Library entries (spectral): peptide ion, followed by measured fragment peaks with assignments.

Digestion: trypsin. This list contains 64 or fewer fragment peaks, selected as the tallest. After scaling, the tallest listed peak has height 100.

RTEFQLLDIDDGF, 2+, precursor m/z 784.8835
110.071|14
120.080|38 "imm F"
129.101|12
130.081|5
136.075|34
147.113|7
157.124|5
159.088|11
166.086|20 "y1"
175.119|8
177.101|5
185.128|7
195.075|3
199.180|5
201.122|19
201.134|4
203.102|4
209.115|5
223.107|23 "y2"
226.131|9
229.121|17
231.070|8
239.104|6
260.196|5
272.173|6
274.117|3
288.092|11
300.146|3
320.124|5 "y3-18"
331.665|4
338.133|4 "y3"
342.198|6
344.143|6 "internal-DID"
347.311|6
371.137|4
387.194|7 "b3"
389.138|4
417.149|3
435.148|4 "y4-18"
472.268|5
534.265|6 "b4"
593.294|3
634.320|5
656.311|6
662.325|31 "b5"
667.298|5
685.319|5
702.328|8
713.384|4
720.336|9
731.348|7
739.335|8
747.414|16 "a6"
766.371|12
775.408|39 "b6"
860.498|18 "a7"
878.420|8
888.493|36 "b7"
986.487|6 "b8-17"
1003.521|100 "b8"
1116.594|13 "b9"
1231.638|23 "b10"
1346.661|16 "b11"
1403.670|8 "b12"
Conf.: 99%

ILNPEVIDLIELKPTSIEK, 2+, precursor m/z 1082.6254
110.071|15
120.076|22
129.101|63 "y1-18"
147.105|15
174.159|32
199.162|36
212.104|13
227.142|59
230.114|13
263.137|100
271.143|27
276.157|17 "y2"
292.096|29
326.171|32 "internal-PEV"
341.196|37
405.181|28
410.211|26
439.248|22
488.238|16
534.264|15
554.283|24 "internal-PEVID"
567.306|13 "b5"
661.358|13
666.375|28 "b6"
674.373|91 "y6"
802.470|37 "y7"
862.404|14
864.413|28
872.395|13
880.428|13
890.404|24
894.503|23 "b8"
908.428|37
915.562|27 "y8"
918.397|27
926.428|15
936.408|48
954.428|37
964.407|29
977.506|29
982.411|33
1000.438|15
1008.500|21
1011.489|37
1018.492|25
1037.482|13
1044.597|58 "y9"
1064.500|26
1090.578|24
1098.517|18
1102.524|13
1157.678|54 "y10"
1270.759|26 "y11"
1343.734|34
1385.784|65 "y12"
1498.867|57 "y13"
1719.765|21
1824.027|18
1824.040|89 "y16"
1938.074|35 "y17"
2050.060|20
2252.049|26
2416.104|14
2727.278|57
Conf.: 99%

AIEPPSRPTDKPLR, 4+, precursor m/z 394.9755
102.058|5
110.071|12
116.071|3
120.080|7
129.101|22
130.076|8
136.076|7
141.089|2
147.111|9
157.132|36 "a2"
159.085|3
166.072|2
175.119|9 "y1"
181.097|16
183.152|2
185.125|9
197.139|2
199.120|5
207.112|2
209.092|11
215.139|4
223.125|3
226.137|4
244.156|4
251.149|3
254.130|3
258.146|2
272.160|3
276.155|2
285.204|4
305.651|5
341.187|2
382.172|4
385.257|12 "y3"
400.192|4
472.279|8
485.287|4
511.235|3
513.347|14 "y4"
537.308|3
549.281|2
637.319|5
652.363|2 "internal-PTDKPL"
654.321|12 "internal-PSRPTD"
674.291|4
674.317|8
725.425|9
734.435|3
753.406|3
755.402|3
759.334|3
782.418|4
815.483|2
826.479|6 "y7"
862.407|4
941.482|3
982.572|2 "y8"
1054.564|3
1069.615|11 "y9"
1148.653|11 "y10-18"
1166.661|11
1166.667|100 "y10"
1263.718|33 "y11"
1374.749|9 "y12-18"
Conf.: 99%

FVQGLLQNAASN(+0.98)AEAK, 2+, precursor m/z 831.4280
101.070|11 "imm Q"
103.124|13
110.071|5
120.079|22 "imm F"
129.102|100 "y1-18"
136.075|6
147.109|10
156.139|12
159.089|4
171.105|7
174.160|76
186.097|7
201.123|4 "y2-17"
204.135|4
213.104|6
216.096|5
219.148|20 "a2"
242.163|8
244.123|5
247.142|6 "b2"
299.173|6 "internal-QGL"
327.193|4
329.181|4 "y3-18"
367.200|4
375.202|6 "b3"
381.140|4
395.200|5
416.215|19
418.230|12 "y4"
432.223|7 "b4"
473.186|9
487.268|9
498.250|5
517.275|8
533.258|12 "y5"
545.311|4 "b5"
585.251|7
620.288|17 "y6"
656.323|7
666.312|5
684.314|9
691.325|17 "y7"
708.359|4 "y14(2+)"
742.386|7
761.394|17
772.430|5
782.412|9
786.400|11
813.403|20
876.404|18 "y9"
954.388|7
984.506|13
987.438|15 "y10-17"
990.569|5
1004.463|15 "y10"
1067.464|5
1117.549|23 "y11"
1148.553|5
1230.646|5
1287.655|18 "y13"
1397.702|8 "y14-18"
1487.691|7
1589.797|25
1642.826|8
Conf.: 99%

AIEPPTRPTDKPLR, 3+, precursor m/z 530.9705
102.055|3 "imm E"
110.071|6
120.079|2
129.098|9
130.067|3
136.075|2
147.097|5
157.133|31 "a2"
159.081|1
173.120|1
175.119|6 "y1"
183.130|1
185.128|11 "b2"
199.104|2
201.120|3
209.092|2
231.134|1
240.104|2
244.134|2
253.144|2
285.201|1
286.144|1
310.121|2
314.171|1 "b3"
385.256|3 "y3"
513.349|16 "y4"
541.260|3
621.290|2
668.339|2 "internal-PTRPTD"
708.315|3
765.390|10
776.414|1
818.439|1
826.485|3 "y7"
876.425|3
894.434|4
1059.567|6
1061.556|10
1083.630|3 "y9"
1103.628|1
1163.658|3 "y10-17"
1180.678|3 "y10"
1180.682|33
1233.714|2
1260.713|8 "y11-17"
1277.733|100 "y11"
1371.740|2
1388.765|20 "y12-18"
1406.777|23 "y12"
Conf.: 99%

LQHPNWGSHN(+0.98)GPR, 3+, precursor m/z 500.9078
102.053|8
110.071|100 "imm H"
120.079|14
127.067|13
131.118|17
141.083|7
145.062|7
156.077|13
161.074|9
173.084|12
175.117|16 "y1"
212.103|17
217.104|7
225.136|27
226.118|10
231.134|6
235.120|12
242.151|6 "b2"
244.143|7
257.195|42
260.157|7
271.139|16
272.159|7
285.205|15
293.205|15
329.193|54 "y3"
331.157|9
379.211|14 "b3"
397.220|7
444.220|25 "y4"
463.222|6
475.237|12
511.248|25
547.401|7
553.747|7
559.296|11
581.279|10 "y5"
596.313|7
601.349|8
609.298|8
668.313|8 "y6"
674.290|12
725.330|18 "y7"
791.365|7
835.389|10
867.493|7
885.522|15
903.533|32
911.409|12
911.413|18 "y8"
921.543|34
977.533|9
985.510|8
991.425|11
991.428|25
1001.476|23
1003.538|30
1026.460|20
1123.506|35
1123.512|8
1242.554|16 "y11-17"
1242.617|10
1260.553|14
1260.574|7
Conf.: 99%